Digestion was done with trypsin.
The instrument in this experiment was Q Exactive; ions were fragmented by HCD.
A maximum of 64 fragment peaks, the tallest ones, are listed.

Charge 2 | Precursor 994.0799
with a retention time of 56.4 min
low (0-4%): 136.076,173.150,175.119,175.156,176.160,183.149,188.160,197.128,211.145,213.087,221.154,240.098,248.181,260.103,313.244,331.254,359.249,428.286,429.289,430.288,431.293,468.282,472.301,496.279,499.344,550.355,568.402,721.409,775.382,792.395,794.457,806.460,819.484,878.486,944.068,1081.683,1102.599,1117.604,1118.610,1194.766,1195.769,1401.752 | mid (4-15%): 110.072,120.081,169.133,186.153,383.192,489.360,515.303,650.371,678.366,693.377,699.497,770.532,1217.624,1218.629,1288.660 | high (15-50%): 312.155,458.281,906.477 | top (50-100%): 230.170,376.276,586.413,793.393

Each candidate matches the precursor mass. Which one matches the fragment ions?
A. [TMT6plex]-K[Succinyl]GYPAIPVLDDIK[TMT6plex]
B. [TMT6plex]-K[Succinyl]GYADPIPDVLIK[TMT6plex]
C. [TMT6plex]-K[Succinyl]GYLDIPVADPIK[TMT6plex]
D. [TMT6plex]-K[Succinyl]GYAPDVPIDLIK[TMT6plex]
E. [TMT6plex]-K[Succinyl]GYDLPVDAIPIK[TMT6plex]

Chosen: E ([TMT6plex]-K[Succinyl]GYDLPVDAIPIK[TMT6plex]). Matched b and y ions stand at 6 for A, 6 for B, 10 for C, 6 for D and 16 for E.

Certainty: fairly confident, 90%
Peak annotations: 136.08 = immonium Y, 169.13 = int. PV-CO, 183.15 = int. LP-CO, 197.13 = int. PV, 211.15 = int. LP, 230.17 = cleaved tag, 312.16 = int. PVD, 359.25 = y1-NH3, 376.28 = y1, 383.19 = int. PVDA, 430.29 = a1, 458.28 = b1, 489.36 = y2, 496.28 = int. PVDAI, 515.30 = b2, 568.40 = y3-H2O, 586.41 = y3, 650.37 = a3, 678.37 = b3, 699.50 = y4, 770.53 = y5, 775.38 = b4-H2O, 793.39 = b4, 878.49 = a5, 906.48 = b5, 1081.68 = y8, 1102.60 = b7, 1194.77 = y9, 1195.77 = y9 13C, 1217.62 = b8, 1218.63 = b8 13C, 1288.66 = b9, 1401.75 = b10